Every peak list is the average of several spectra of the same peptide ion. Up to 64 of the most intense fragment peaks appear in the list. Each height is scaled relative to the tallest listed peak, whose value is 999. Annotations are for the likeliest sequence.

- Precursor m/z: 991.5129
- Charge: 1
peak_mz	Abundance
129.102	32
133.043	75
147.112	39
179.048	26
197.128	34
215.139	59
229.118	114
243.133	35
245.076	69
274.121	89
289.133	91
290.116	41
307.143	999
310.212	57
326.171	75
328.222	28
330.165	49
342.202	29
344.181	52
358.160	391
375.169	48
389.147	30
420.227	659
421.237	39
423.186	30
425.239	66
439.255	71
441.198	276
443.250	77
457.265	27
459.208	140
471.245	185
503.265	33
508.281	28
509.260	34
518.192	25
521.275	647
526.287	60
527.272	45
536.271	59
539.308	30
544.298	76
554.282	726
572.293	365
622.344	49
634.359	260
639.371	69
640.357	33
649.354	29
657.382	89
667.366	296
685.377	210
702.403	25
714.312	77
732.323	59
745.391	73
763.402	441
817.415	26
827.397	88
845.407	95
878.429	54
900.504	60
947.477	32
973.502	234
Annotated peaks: 147.112 [y1 +K], 307.143 [y2 +C(+57.02)], 420.227 [y3 +L], 521.275 [y4 +T], 634.359 [y5 +L], 763.402 [y6 +E], 878.429 [y7 +D], 229.118 [b2 +LD], 358.160 [b3 +E], 471.245 [b4 +L], 572.293 [b5 +T], 685.377 [b6 +L], 845.407 [b7 +C(+57.02)], 129.102 [y1-H2O], 289.133 [y2-H2O], 503.265 [y4-H2O], 745.391 [y6-H2O], 554.282 [b5-H2O], 667.366 [b6-H2O], 827.397 [b7-H2O], 330.165 [a3], 443.250 [a4], 544.298 [a5], 657.382 [a6], 817.415 [a7], 973.502 [precursor-H2O], 197.128 [internal-LT-H2O], 215.139 [internal-LT], 243.133 [internal-EL], 245.076 [internal-DE], 274.121 [internal-LC(+57.02)], 310.212 [internal-LTL-H2O], 326.171 [internal-ELT-H2O], 328.222 [internal-LTL], 344.181 [internal-ELT], 375.169 [internal-TLC(+57.02)], 457.265 [internal-ELTL], 459.208 [internal-DELT], 133.043 [immonium C(cam)], 421.237 [y3 M+1]
Proposed peptides:
#1 LDELTLC(+57.02)K (confidence 99%)
Modified residues: carbamidomethylation on C7 | Calculated mass: 990.5056 Da | Matched intensity: 85% | Residues the ladder does not order: none

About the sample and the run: Sample source (organism): Homo sapiens. The data were collected using HCD fragmentation.